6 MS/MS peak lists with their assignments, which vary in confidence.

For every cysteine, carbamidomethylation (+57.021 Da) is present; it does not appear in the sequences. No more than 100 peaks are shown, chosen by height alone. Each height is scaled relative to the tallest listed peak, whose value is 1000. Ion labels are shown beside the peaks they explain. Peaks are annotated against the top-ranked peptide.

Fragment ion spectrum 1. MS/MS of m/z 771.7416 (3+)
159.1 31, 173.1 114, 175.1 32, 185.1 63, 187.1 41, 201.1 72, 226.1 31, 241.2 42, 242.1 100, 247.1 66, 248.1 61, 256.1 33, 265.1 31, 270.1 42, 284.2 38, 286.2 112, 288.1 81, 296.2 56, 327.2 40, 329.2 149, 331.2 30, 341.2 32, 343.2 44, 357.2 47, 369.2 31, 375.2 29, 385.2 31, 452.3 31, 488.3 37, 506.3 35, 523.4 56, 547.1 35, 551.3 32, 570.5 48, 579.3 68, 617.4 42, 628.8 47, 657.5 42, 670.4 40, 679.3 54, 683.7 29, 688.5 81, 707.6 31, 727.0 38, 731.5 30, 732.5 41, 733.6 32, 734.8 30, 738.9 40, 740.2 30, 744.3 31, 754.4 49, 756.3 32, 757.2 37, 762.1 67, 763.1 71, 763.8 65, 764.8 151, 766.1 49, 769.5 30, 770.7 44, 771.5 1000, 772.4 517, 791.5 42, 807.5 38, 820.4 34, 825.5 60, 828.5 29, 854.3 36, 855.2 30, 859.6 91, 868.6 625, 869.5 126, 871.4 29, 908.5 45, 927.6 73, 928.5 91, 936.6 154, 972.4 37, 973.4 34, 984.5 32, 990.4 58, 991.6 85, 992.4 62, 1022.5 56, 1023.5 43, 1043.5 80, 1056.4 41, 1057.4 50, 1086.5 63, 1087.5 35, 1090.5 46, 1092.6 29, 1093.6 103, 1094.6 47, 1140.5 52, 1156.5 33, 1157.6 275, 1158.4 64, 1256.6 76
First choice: unassigned

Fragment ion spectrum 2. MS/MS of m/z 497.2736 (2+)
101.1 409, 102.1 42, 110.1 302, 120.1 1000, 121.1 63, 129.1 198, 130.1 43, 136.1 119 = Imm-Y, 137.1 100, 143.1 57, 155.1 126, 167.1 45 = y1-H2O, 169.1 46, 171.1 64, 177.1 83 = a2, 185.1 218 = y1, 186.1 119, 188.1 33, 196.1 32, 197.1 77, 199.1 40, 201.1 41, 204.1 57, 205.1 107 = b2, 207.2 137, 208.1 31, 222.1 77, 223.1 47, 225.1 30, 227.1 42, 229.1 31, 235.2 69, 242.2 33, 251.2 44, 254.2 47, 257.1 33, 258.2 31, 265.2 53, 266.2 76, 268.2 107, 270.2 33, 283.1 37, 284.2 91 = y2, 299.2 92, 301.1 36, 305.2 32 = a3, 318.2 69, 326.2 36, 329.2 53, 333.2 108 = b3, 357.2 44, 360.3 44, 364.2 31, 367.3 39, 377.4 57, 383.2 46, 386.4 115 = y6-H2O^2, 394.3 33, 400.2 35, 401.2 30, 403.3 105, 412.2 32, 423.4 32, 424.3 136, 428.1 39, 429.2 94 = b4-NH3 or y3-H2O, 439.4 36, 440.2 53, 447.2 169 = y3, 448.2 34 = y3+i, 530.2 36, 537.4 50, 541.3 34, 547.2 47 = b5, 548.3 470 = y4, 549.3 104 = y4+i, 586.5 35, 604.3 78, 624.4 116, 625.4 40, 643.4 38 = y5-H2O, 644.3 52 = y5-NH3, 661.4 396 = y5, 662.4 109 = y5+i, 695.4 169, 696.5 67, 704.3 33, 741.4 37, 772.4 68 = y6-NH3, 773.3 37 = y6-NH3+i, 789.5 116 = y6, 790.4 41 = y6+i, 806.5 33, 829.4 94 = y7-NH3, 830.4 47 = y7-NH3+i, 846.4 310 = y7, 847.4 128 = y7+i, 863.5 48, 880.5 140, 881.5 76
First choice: FGQLTYVR(+10.01) [99%]
Precursor mass error: +0.8 ppm
From protein: Elongation factor G, mitochondrial (GFM1, Q96RP9)
Location: 365-372
Taxon: Homo sapiens

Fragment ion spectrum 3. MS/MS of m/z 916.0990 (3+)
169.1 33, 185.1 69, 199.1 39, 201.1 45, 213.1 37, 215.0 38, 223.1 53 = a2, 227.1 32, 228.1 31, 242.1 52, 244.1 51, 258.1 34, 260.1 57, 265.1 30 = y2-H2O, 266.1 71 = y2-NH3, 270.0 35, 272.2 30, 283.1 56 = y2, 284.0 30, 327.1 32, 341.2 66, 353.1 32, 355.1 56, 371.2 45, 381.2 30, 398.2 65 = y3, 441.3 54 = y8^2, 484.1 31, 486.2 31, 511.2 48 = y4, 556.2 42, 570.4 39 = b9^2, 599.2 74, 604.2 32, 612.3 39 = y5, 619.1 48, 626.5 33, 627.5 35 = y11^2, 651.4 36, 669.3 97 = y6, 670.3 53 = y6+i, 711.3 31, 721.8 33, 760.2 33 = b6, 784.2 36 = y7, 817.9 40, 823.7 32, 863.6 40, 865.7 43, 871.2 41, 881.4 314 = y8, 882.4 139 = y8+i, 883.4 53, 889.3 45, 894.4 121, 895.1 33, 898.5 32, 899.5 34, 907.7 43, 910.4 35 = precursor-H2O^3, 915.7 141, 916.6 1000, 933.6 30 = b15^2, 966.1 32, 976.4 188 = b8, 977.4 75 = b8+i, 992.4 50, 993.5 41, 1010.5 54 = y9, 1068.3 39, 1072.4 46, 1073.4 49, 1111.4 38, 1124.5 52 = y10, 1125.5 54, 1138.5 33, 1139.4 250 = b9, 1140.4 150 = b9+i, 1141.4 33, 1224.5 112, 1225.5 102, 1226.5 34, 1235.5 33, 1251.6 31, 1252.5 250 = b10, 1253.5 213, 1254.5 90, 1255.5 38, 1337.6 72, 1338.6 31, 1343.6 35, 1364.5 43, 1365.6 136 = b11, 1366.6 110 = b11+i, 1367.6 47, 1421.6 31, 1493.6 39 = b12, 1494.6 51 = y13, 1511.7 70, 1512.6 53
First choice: SYIDR(+10.01)DSEYLLQENEPDGTLDQK(+8.01) [98%]
Precursor mass error: +0.6 ppm
From protein: ATP-dependent DNA/RNA helicase DHX36 (DHX36, Q9H2U1)
Location: 161-183
Taxon: Homo sapiens

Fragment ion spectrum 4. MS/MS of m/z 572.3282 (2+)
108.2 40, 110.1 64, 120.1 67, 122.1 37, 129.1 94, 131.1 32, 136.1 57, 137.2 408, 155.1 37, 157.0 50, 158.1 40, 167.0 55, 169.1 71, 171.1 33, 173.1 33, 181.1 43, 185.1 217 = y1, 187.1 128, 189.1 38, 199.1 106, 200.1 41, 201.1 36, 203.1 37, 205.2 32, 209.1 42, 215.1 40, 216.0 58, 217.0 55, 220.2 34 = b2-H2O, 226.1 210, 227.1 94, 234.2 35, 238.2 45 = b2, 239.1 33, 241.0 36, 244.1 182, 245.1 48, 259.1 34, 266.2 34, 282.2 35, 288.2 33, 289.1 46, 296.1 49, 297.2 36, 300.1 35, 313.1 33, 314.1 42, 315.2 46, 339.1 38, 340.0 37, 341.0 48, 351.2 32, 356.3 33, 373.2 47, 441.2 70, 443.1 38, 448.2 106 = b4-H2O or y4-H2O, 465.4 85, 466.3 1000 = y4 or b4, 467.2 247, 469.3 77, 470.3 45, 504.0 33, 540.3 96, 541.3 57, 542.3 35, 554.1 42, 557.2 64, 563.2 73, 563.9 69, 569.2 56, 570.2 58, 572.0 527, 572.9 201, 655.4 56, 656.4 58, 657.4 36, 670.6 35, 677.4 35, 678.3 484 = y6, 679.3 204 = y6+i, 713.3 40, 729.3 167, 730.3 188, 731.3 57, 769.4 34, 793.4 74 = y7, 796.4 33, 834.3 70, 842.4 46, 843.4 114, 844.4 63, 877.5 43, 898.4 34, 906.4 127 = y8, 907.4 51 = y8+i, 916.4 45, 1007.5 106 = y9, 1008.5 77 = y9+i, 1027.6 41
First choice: K(+8.01)TLDPDPAIR(+10.01) [99%]
Precursor mass error: +0.4 ppm
From protein: Exportin-2 (CSE1L, P55060)
Location: 17-26
Taxon: Homo sapiens

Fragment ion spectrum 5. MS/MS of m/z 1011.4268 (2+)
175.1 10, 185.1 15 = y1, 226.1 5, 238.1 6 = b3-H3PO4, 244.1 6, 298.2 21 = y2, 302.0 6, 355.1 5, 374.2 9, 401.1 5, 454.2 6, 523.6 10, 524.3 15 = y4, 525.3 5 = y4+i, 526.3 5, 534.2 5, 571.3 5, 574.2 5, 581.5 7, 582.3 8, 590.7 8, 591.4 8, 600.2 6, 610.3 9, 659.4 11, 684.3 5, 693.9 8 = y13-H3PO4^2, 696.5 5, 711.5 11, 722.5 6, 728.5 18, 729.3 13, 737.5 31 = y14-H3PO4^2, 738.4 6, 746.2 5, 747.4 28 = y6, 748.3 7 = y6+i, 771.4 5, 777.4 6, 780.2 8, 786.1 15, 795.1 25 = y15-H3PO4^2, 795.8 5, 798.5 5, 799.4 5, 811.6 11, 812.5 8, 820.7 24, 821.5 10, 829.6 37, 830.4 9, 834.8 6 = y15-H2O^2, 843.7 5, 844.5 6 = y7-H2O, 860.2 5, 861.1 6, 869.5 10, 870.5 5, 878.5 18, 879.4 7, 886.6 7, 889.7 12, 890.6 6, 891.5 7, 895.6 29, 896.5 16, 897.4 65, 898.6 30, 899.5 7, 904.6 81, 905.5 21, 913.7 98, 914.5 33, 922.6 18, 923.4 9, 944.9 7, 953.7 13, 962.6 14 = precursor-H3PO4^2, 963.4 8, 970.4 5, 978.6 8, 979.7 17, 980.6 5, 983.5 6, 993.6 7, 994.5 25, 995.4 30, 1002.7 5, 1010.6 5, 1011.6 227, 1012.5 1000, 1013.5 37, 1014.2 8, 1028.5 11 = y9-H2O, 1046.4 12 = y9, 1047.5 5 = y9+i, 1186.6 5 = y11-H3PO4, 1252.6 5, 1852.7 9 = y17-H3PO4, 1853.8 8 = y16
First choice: APS(+79.97)DSSLGT(+79.97)PSDGR(+10.01)PELR(+10.01) [35%] / APS(+79.97)DSS(+79.97)LGTPSDGR(+10.01)PELR(+10.01) [25%] / APS(+79.97)DSSLGTPS(+79.97)DGR(+10.01)PELR(+10.01) [20%] / APS(+79.97)DS(+79.97)SLGTPSDGR(+10.01)PELR(+10.01) [15%]
The doubt is over which residue is modified.
From protein: Cdc42-interacting protein 4 (TRIP10, Q15642)
Location: 294-311
Taxon: Homo sapiens

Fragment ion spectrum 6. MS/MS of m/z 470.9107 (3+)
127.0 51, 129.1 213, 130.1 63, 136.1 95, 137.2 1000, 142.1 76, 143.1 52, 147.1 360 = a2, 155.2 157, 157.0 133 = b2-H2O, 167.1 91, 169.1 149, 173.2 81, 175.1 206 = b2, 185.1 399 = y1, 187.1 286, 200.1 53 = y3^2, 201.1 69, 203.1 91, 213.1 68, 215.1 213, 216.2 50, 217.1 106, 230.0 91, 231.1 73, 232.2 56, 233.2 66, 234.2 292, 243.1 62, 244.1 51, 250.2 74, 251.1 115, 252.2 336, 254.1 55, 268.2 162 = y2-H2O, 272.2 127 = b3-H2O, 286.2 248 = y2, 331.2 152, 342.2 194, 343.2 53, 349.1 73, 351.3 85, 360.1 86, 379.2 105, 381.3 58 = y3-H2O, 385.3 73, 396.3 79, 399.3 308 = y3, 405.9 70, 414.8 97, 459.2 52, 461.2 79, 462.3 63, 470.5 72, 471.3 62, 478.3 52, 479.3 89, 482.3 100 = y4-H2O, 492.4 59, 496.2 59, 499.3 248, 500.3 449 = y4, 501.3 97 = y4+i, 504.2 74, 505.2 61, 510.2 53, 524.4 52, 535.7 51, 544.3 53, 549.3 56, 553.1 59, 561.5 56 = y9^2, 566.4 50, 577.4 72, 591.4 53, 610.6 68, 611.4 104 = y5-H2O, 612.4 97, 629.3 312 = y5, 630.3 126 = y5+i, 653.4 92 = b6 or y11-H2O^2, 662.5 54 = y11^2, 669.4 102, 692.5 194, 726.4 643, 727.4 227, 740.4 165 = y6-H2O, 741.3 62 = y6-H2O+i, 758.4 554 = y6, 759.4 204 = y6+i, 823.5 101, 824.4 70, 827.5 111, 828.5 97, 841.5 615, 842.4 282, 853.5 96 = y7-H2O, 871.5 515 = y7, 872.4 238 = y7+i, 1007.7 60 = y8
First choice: SSDNK(+8.01)LEETLTR(+10.01) [99%]
Precursor mass error: -1.0 ppm
From protein: ATP-dependent RNA helicase DDX50 (DDX50, Q9BQ39)
Location: 121-132
Taxon: Homo sapiens

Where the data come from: The sample under study is from Homo sapiens. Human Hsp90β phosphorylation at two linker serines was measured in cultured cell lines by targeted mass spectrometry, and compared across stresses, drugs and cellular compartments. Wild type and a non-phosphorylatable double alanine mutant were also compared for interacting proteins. The peptides were measured on Orbitrap Fusion. Fragment m/z values are accurate only to about 0.5.